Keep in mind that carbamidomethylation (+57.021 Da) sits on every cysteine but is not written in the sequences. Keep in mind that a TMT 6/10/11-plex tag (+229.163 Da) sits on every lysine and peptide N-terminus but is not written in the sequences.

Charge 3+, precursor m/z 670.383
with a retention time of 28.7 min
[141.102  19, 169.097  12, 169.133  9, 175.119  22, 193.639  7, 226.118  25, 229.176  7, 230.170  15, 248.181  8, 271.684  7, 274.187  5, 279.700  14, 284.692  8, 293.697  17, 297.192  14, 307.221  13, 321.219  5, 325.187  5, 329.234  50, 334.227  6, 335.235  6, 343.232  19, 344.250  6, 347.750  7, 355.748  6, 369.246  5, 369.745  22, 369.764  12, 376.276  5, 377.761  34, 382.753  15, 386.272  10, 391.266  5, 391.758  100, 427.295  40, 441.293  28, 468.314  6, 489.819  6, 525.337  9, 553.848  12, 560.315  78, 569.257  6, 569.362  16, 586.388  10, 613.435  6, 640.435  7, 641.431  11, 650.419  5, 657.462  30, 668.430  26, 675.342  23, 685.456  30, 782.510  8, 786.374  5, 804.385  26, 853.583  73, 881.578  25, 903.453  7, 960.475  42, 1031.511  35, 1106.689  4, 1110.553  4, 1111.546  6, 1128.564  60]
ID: RVTVPVPAGVEDGQTVR
ID confidence: very high
Elemental formula: C84[13C]4H150N25[15N]O27
Theoretical neutral mass: 2008.1268 Da
Share of listed intensity explained: 74%
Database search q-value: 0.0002
Residues whose order the peaks leave open: V2-T3, G13-T15
Annotated peaks:
  175.119 y1
  274.187 y2
  560.315 y5
  675.342 y6
  804.385 y7
  903.453 y8
  960.475 y9
  1031.511 y10
  1128.564 y11
  386.272 b1
  193.639 b1^2
  586.388 b3
  293.697 b3^2
  685.456 b4
  343.232 b4^2
  782.510 b5
  391.758 b5^2
  881.578 b6
  441.293 b6^2
  489.819 b7^2
  525.337 b8^2
  1106.689 b9
  553.848 b9^2
  786.374 y7-18
  1110.553 y11-18
  1111.546 y11-17
  468.314 b2-17
  569.362 b3-17
  284.692 b3-18^2
  668.430 b4-17
  334.227 b4-18^2
  382.753 b5-18^2
  657.462 a4
  853.583 a6
  141.102 internal PA-28
  169.097 internal PA
  226.118 internal PAG
  325.187 internal VPAG
  569.257 internal PAGVED
  230.170 cleaved tag

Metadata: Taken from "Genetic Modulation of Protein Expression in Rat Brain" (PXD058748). The biological material was derived from Rattus norvegicus. The digesting enzyme was trypsin. Measured on Orbitrap Fusion (HCD).